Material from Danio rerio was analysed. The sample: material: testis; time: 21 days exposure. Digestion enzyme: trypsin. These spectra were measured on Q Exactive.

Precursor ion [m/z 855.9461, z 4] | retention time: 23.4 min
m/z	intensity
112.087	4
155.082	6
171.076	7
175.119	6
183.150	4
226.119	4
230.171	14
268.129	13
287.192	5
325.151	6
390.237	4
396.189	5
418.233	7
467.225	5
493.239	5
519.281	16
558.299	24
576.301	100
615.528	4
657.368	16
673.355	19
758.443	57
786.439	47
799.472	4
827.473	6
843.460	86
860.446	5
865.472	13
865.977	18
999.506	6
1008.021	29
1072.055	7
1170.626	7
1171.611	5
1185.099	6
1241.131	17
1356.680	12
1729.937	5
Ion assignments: -
Peptide candidates: unknown
Measured neutral mass: 3419.755 Da